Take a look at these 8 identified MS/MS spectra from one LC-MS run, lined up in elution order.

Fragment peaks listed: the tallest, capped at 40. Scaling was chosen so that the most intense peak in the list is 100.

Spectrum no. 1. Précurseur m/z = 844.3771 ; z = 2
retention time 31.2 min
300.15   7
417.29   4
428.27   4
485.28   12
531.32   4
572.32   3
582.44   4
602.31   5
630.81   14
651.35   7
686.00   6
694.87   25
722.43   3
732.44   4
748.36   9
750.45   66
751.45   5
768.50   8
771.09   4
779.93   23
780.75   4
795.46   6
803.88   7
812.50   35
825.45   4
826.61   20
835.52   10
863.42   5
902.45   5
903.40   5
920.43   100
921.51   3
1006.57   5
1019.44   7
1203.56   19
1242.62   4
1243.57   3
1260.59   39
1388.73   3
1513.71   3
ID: [Acetyl]-SGLQGPSVGDGC[Carbamidomethyl]NGGGAR
Posterior probability: 0.99
Interpreted peaks: b3 300.15, y5 417.29, b4 428.27, b5 485.28, y6 531.32, b6 582.44, y13++ 602.31, y14++ 630.81, b7-H2O 651.35, y15-H2O++ 686.00, y15++ 694.87, y8 748.36, b8-H2O 750.45, b8 768.50, y17-H2O++ 771.09, y17++ 779.93, b9 825.45, precursor-H2O++ 835.52, y9 863.42, y10-H2O 902.45, y10-NH3 903.40, y10 920.43, y10 isotope 921.51, y11 1019.44, y13 1203.56, y14-H2O 1242.62, y14 1260.59, y15 1388.73, b17 1513.71

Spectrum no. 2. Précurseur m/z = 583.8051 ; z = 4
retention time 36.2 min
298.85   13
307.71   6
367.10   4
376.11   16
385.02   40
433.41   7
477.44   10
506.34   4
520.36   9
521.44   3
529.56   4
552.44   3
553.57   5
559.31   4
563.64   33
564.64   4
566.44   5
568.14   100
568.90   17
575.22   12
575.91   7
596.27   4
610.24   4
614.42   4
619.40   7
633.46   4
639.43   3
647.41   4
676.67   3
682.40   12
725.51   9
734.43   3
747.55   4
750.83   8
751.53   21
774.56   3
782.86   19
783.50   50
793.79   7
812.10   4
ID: [TMT6plex]-RPSPYEM[Oxidation]EITDGPHTK[TMT6plex]
Posterior probability: 0.90
Interpreted peaks: y1 376.11, y5++ 385.02, y2 477.44, b3-H2O 552.44, y3 614.42, b10++ 725.51, y5-NH3 or y11++ 751.53, b11++ 782.86

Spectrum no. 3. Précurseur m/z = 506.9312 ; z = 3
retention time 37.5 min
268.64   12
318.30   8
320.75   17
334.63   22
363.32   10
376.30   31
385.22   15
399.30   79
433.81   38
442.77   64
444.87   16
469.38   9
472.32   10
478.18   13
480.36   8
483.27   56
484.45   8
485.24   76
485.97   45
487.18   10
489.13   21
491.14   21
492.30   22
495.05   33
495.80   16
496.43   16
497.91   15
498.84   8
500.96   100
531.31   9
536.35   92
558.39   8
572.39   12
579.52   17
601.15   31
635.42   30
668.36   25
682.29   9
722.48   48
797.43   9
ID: [TMT6plex]-WDHESVC[Carbamidomethyl]K[TMT6plex]
Posterior probability: 0.99
Interpreted peaks: y2++ 268.64, y3++ 318.30, b3++ 334.63, y1 376.30, b4++ 399.30, b5-H2O++ 433.81, b5++ 442.77, b6-H2O++ 483.27, b6++ 492.30, y6++ 495.05, precursor-H2O+++ 500.96, b2 531.31, y2 536.35, b7++ 572.39, y3 635.42, b3 668.36, y4 722.48, b4 797.43

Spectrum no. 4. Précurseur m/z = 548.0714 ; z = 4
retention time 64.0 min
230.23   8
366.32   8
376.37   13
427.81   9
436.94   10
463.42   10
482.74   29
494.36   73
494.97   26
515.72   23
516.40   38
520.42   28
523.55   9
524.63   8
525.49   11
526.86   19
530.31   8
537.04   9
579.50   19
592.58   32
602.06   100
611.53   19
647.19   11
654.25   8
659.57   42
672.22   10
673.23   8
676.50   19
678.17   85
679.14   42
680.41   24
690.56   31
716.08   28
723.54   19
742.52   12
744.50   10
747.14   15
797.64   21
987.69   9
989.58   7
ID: [TMT6plex]-RPIYIDGRPVLC[Carbamidomethyl]GSK[TMT6plex]
Posterior probability: 0.99
Interpreted peaks: y1 376.37, b5++ 436.94, y2 463.42, b6++ 494.36, y3 520.42, b3-NH3 579.50, y9++ 602.06, y10++ 659.57, y4 680.41, y11++ 716.08, b4-NH3 742.52, y12++ 797.64, b6 987.69, y7 989.58

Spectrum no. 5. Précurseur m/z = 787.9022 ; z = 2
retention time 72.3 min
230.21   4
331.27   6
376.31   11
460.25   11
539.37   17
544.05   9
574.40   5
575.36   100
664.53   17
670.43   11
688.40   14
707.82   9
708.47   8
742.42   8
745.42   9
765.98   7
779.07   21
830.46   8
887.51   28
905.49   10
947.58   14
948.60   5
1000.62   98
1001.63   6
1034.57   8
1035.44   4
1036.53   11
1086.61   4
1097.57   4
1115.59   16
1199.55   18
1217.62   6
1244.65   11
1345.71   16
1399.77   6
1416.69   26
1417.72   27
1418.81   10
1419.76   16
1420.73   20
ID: [TMT6plex]-TEDLGC[Carbamidomethyl]MYK[TMT6plex]
Posterior probability: 0.99
Interpreted peaks: b1 331.27, y1 376.31, b2 460.25, y2 539.37, b3 575.36, y3 670.43, b4 688.40, b5 745.42, precursor-H2O++ 779.07, y4 830.46, y5 887.51, b6 905.49, y6 1000.62, y6 isotope 1001.63, b7 1036.53, y7-H2O 1097.57, y7 1115.59, b8 1199.55, y8 1244.65

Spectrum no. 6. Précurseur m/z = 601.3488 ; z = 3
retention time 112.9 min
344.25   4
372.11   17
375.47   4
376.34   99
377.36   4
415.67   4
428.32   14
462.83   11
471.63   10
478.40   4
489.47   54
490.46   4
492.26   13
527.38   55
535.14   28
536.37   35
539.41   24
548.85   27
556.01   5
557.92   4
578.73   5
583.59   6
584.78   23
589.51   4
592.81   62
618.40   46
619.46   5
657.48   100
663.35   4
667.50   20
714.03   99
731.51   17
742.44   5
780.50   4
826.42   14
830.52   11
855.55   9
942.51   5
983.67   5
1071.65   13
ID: [TMT6plex]-APSAADLSEIEIK[TMT6plex]
Posterior probability: 0.99
Interpreted peaks: b6++ 372.11, y1 376.34, y1 isotope 377.36, b7++ 428.32, b8-H2O++ 462.83, b8++ 471.63, y2 489.47, y2 isotope 490.46, b9-H2O++ 527.38, b9++ 536.37, b4-NH3 539.41, b10++ 592.81, y3 618.40, y3 isotope 619.46, b11++ 657.48, b12++ 714.03, y4 731.51, b6 742.44, b7 855.55, b8 942.51, b9 1071.65

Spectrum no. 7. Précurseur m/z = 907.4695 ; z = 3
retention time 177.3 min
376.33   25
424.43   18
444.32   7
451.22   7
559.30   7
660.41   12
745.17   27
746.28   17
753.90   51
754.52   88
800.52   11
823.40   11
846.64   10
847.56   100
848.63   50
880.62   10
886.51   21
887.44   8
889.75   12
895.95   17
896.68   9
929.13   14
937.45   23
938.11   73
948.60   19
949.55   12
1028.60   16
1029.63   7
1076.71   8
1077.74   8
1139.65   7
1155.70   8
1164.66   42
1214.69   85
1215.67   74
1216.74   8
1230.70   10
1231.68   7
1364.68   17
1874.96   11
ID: [TMT6plex]-TLPMQIDGEPWM[Oxidation]QTPC[Carbamidomethyl]TIK[TMT6plex]
Posterior probability: 0.90
Interpreted peaks: y1 376.33, y5++ 424.43, b2 444.32, y10-H2O++ 745.17, y10++ 753.90, b5 800.52, y5 847.56, y5 isotope 848.63, b14++ 937.45, y6 948.60, y6 isotope 949.55, b7 1028.60, b7 isotope 1029.63, y7 1076.71, b9 1214.69, b9 isotope 1215.67

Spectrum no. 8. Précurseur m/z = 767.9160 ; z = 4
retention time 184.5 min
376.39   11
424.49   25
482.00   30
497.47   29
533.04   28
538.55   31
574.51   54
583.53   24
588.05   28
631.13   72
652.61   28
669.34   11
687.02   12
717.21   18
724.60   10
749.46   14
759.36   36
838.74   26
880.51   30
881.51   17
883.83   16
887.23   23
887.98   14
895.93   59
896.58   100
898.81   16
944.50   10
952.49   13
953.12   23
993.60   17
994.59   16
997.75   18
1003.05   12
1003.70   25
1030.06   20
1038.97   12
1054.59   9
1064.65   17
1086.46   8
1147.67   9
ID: [TMT6plex]-QDYLMLATLDENEEVIDGGK[TMT6plex]K[TMT6plex]
Posterior probability: 0.99
Interpreted peaks: y1 376.39, y4++ 424.49, y5++ 482.00, y6++ 538.55, y7++ 588.05, y8++ 652.61, y14+++ 669.34, y9++ 717.21, b4 749.46, y11++ 838.74, b5 880.51, b5 isotope 881.51, b13++ 883.83, y12-H2O++ 887.23, y12++ 895.93, y13++ 952.49, b6 993.60, b15++ 997.75, y14++ 1003.05, y15++ 1038.97, b7 1064.65, b8-H2O 1147.67

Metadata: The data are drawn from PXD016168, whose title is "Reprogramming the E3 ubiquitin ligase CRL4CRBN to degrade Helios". Biological source: Homo sapiens. Sample conditions: run type: fraction series; strain: Jurkat; material: cells; health: T-cell acute lymphoblastic leukemia cell line; time: 4 hours; tmt channels: vehicle (DMSO) x3, ALV1 1 µM, ALV2 1 µM; fraction: 23. The proteins underwent trypsin digestion. Recorded with CID fragmentation (instrument: Orbitrap Fusion Lumos). Fragments were measured at unit resolution, so match them within 0.5 m/z.